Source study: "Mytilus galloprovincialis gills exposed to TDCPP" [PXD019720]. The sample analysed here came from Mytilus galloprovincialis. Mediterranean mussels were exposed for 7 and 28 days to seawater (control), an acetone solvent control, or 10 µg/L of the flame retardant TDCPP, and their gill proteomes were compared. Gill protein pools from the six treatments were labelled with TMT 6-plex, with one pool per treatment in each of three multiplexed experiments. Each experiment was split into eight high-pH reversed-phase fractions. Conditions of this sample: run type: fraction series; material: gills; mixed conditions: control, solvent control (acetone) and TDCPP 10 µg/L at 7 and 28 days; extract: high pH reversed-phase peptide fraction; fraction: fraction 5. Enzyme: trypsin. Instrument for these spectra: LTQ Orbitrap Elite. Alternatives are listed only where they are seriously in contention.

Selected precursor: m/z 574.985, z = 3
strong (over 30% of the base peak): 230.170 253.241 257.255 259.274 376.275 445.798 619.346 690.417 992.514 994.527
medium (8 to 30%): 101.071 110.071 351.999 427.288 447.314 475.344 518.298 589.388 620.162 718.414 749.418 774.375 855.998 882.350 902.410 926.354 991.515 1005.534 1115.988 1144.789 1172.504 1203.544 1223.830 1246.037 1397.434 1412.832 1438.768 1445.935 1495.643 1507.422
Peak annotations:
whole tag: 230.170
y1: 376.275
b3: 619.346
a4: 690.417
b4: 718.414
y4: 749.418
y3: 589.388
y2: 475.344
b2: 518.298
y6: 1005.534
immonium Q: 101.071
Matches:
1) K[TMT6plex]C[Carbamidomethyl]TVQQC[Carbamidomethyl]NVK[TMT6plex] [highly likely, 95%]
Modified residues: a TMT 6/10/11-plex tag on K1, carbamidomethylation on C2, carbamidomethylation on C7 and a TMT 6/10/11-plex tag on K10
Molecular formula: C66[13C]8H129N19[15N]2O21S2
Calculated mass: 1721.9322 Da
Matched intensity: 31%
Protein match: Uncharacterized protein (MGAL_10B061575, A0A8B6EA84)
Position in protein: 242-251
Protein's organism: Mytilus galloprovincialis